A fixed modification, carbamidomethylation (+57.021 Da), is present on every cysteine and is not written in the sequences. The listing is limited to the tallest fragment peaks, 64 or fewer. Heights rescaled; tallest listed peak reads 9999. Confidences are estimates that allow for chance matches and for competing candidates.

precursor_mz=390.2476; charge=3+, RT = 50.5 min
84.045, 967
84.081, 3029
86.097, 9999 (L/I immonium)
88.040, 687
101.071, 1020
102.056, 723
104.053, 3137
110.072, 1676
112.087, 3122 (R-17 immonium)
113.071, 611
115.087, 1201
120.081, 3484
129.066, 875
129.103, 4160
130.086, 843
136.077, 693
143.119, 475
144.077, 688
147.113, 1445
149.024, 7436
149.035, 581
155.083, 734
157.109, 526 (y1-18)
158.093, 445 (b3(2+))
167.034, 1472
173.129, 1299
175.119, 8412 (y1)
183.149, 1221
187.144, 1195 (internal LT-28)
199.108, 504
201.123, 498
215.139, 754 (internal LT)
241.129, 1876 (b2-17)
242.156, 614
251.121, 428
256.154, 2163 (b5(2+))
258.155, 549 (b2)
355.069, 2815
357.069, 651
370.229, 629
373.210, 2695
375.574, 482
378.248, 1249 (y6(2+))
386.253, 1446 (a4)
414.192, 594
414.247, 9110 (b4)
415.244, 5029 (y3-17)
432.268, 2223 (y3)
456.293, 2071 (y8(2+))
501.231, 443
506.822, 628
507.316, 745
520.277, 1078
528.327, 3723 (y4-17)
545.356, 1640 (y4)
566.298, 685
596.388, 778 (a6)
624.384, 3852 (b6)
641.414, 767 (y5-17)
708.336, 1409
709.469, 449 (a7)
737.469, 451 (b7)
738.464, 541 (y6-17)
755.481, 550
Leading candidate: TRGVPLLTRR - 0.99
Chemical formula: C50H93N19O13
Error: +0.8 ppm
Matched intensity: 54%
Bonds covered: 7 of 9
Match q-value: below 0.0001
Source protein: Small ribosomal subunit protein mS41 (LtaPh_3306500, A0A640KQY2)
Protein's organism: Leishmania tarentolae
Residues whose order the peaks leave open: T1-R2, T8-R9

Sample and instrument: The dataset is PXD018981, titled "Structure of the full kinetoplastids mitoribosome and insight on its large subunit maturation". Organisms in this study: Leishmania tarentolae and Trypanosoma cruzi cruzi. Proteins were digested with trypsin. MS used: Q Exactive.